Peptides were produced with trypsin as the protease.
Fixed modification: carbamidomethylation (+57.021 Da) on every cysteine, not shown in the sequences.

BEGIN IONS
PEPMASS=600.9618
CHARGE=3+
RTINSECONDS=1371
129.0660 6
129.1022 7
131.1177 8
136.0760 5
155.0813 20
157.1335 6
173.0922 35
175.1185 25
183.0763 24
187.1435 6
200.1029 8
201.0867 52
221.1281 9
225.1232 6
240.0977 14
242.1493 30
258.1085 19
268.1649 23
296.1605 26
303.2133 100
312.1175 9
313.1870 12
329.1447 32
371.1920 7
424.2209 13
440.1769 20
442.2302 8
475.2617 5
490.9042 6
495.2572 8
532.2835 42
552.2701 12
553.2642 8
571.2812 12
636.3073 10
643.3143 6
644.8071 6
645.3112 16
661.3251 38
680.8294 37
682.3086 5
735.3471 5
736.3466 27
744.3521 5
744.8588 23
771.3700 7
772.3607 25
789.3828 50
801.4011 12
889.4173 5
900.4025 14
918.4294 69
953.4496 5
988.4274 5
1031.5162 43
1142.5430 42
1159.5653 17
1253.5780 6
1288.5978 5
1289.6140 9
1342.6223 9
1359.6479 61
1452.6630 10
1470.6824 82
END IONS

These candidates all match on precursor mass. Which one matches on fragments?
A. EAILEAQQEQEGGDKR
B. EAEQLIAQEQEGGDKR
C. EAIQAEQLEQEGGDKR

Choice C (EAIQAEQLEQEGGDKR).

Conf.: confident
Marked peaks:
303.2133 → y2
1470.6824 → y13-NH3
918.4294 → y8
1359.6479 → y12
201.0867 → b2
789.3828 → y7
1031.5162 → y9
532.2835 → y5
1142.5430 → y10-NH3
661.3251 → y6
173.0922 → a2
329.1447 → int QAE
242.1493 → int IQ
296.1605 → b3-H2O
175.1185 → y1
772.3607 → y7-NH3
183.0763 → b2-H2O
258.1085 → int EQ
1159.5653 → y10
240.0977 → int EQ-H2O
424.2209 → b4-H2O
313.1870 → int AIQ
571.2812 → y10-H2O++
1342.6223 → y12-NH3
442.2302 → b4
200.1029 → int QA
495.2572 → b5-H2O
371.1920 → int EQL
771.3700 → y7-H2O
644.8071 → y11++
643.3143 → y6-H2O
735.3471 → y13-H2O++
475.2617 → y4
744.3521 → y13++
1288.5978 → y11